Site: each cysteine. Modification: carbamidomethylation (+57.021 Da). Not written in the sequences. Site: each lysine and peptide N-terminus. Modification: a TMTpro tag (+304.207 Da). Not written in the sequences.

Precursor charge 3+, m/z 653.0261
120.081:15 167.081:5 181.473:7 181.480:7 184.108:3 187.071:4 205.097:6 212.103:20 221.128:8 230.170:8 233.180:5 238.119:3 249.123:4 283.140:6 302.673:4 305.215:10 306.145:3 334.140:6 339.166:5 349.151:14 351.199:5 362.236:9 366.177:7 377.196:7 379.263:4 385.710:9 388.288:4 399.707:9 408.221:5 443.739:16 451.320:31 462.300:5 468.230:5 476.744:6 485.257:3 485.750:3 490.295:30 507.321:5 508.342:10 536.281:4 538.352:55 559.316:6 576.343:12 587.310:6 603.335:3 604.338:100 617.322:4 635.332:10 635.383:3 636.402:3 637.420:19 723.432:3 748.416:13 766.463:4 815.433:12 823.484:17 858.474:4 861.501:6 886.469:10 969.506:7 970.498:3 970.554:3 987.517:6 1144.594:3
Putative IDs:
#1 GQNPNATFGEVSK, probability 99%
Mods: only the fixed ones
Chemical formula: C73[13C]14H139N19[15N]4O27
Theoretical neutral mass: 1956.0562 Da
Error: +0.1 ppm
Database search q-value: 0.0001
Explained peaks: 451.32: y1, 538.35: y2, 637.42: y3, 766.46: y4, 823.48: y5, 970.55: y6, 362.24: b1, 490.30: b2, 604.34: b3, 815.43: b5, 886.47: b6, 987.52: b7, 587.31: b3-NH3, 969.51: b7-H2O, 970.50: b7-NH3, 462.30: a2, 576.34: a3, 858.47: a6, 184.11: int(NP-CO), 187.07: int(GE), 205.10: int(FG), 212.10: int(NP), 221.13: int(TF-CO), 249.12: int(TF), 283.14: int(PNA), 306.15: int(TFG), 334.14: int(FGE), 120.08: Imm-F, 305.22: whole tag

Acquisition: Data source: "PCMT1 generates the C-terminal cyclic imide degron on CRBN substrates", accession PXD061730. Species in the dataset: Homo sapiens and Mus musculus. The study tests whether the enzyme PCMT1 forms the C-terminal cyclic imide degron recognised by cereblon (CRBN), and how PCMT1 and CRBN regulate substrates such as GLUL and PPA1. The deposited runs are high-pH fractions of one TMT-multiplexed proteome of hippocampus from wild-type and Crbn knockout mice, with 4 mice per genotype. Conditions of this sample: run type: fraction series; material: hippocampus; tmt channels: wild type and Crbn knockout mice (4 each); fraction: 7. Digested with trypsin. Mass spectrometer Orbitrap Eclipse, fragmentation HCD.